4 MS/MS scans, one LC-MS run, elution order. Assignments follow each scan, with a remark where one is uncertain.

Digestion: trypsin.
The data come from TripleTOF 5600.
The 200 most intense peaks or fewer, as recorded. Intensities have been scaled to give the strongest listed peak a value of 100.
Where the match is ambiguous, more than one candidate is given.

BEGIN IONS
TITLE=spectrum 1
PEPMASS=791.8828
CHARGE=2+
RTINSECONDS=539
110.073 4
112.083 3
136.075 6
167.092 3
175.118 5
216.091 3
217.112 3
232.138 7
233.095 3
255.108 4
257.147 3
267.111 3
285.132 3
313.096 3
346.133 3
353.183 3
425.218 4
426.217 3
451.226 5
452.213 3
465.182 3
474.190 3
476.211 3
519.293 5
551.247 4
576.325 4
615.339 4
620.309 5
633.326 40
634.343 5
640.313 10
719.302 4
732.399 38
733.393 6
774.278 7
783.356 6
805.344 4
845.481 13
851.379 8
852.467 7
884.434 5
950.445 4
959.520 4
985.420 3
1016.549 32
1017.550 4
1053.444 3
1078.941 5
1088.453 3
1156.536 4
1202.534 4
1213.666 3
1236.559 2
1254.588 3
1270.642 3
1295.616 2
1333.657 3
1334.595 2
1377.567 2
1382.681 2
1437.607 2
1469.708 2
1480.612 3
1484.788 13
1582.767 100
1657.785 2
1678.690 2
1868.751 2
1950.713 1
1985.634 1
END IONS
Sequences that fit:
  ITNS(+79.97)AGNIVGGSSIGR [confident]
PTMs: phosphorylation on S4
Mass error: -0.1 ppm
Matched intensity: 63%
Peak labels: 175.12 = y1, 232.14 = y2, 519.29 = y5, 633.33 = y7, 640.31 = b7-H3PO4, 732.40 = y8, 783.36 = precursor-NH3^2+, 845.48 = y9, 851.38 = b8, 852.47 = b9-H3PO4, 950.45 = b9, 959.52 = y10, 1016.55 = y11, 1017.55 = y11 13C, 1236.56 = y13-H2O, 1254.59 = y13, 1270.64 = y14-H3PO4, 1334.60 = b14-NH3, 1582.77 = precursor

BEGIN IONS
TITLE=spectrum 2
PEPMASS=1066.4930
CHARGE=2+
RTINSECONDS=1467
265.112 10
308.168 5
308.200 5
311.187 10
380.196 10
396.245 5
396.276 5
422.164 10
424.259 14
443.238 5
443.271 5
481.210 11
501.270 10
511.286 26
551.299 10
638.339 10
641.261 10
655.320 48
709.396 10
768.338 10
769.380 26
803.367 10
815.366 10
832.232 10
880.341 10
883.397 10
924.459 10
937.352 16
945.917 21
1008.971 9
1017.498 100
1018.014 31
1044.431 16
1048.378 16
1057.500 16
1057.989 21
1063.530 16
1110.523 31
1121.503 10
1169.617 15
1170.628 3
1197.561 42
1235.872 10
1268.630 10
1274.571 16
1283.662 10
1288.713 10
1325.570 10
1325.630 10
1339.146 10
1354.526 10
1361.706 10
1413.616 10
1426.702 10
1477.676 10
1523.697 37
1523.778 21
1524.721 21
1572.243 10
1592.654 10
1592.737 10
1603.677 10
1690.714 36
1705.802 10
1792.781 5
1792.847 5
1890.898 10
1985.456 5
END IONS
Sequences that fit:
  IQSIS(+79.97)PTGASVQNNPGYYR [fairly confident]
PTMs: phosphorylation on S5
Mass error: -1.0 ppm
Matched intensity: 45%
Peak labels: 424.26 = b4-H2O, 511.29 = b5-H3PO4, 655.32 = y5, 709.40 = b7-H3PO4, 883.40 = y7, 924.46 = b10-H3PO4, 945.92 = y17^2+, 1017.50 = precursor-H3PO4^2+, 1057.50 = precursor-H2O^2+, 1110.52 = y9, 1121.50 = b11, 1197.56 = y10, 1325.63 = y12, 1477.68 = b14, 1523.70 = y14, 1592.74 = y15-H3PO4, 1690.71 = y15, 1705.80 = y16-H3PO4, 1792.85 = y17-H3PO4

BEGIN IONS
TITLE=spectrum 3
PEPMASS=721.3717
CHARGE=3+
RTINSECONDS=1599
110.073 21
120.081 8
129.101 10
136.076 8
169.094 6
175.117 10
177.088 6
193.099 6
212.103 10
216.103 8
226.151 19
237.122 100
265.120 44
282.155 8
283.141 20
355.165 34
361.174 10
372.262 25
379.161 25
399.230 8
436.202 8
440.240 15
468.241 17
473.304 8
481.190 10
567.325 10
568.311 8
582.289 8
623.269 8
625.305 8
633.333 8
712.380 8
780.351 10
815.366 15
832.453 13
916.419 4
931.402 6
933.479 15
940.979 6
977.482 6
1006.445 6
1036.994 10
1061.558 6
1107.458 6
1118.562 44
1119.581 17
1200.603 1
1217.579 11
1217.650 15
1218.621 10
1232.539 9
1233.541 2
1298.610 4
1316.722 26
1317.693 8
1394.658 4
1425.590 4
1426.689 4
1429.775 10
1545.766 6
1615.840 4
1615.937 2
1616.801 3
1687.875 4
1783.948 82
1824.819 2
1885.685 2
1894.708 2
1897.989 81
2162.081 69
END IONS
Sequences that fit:
  TYNPAADLVVGQTTEETPKK [confident]
PTMs: none
Mass error: +1.4 ppm
Matched intensity: 57%
Peak labels: 129.10 = y1-H2O, 136.08 = imm Y, 212.10 = int(NP), 237.12 = a2, 265.12 = b2, 283.14 = int(NPA), 355.17 = int(PAAD), 372.26 = y3, 379.16 = b3, 473.30 = y4, 633.33 = y18^3+, 832.45 = y7, 933.48 = y8, 940.98 = y18-NH3^2+, 1061.56 = y9, 1118.56 = y10, 1200.60 = y11-NH3, 1217.65 = y11, 1316.72 = y12, 1429.78 = y13, 1615.84 = y15, 1783.95 = y17, 1897.99 = y18

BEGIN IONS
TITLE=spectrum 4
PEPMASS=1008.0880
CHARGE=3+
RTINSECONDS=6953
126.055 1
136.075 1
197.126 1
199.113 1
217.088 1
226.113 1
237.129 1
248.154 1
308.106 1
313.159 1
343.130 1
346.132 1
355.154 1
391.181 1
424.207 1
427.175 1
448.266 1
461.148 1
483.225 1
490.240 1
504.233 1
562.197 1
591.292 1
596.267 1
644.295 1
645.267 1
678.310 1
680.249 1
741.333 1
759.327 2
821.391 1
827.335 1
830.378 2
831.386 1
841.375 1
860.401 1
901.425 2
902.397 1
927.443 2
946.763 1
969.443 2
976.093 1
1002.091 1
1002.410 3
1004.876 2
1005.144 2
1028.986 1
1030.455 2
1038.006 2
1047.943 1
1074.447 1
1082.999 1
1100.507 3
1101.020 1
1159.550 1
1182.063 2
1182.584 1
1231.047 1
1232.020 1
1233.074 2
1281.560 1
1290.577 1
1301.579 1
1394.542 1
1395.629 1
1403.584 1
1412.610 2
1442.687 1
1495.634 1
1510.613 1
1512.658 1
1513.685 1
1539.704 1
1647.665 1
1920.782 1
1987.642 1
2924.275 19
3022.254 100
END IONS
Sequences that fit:
  SEEDTYGS(+79.97)GYGRKPQQEEAAYGSGYGR [leaning]
Peak labels: 136.08 = imm Y, 461.15 = b4, 562.20 = b5, 596.27 = y6, 741.33 = y7-H2O, 759.33 = y7, 830.38 = y8, 831.39 = y8 13C, 901.43 = y9, 927.44 = y17^2+, 1002.09 = precursor-H2O^3+, 1002.41 = precursor-NH3^3+, 1028.99 = y19-NH3^2+, 1030.46 = y10, 1047.94 = b19-H3PO4^2+, 1100.51 = y21-H3PO4^2+, 1182.06 = y22-H3PO4^2+, 1231.05 = y22^2+, 1281.56 = y23^2+, 1403.58 = y25^2+, 1412.61 = b13-H3PO4, 1495.63 = y14-NH3, 1512.66 = y14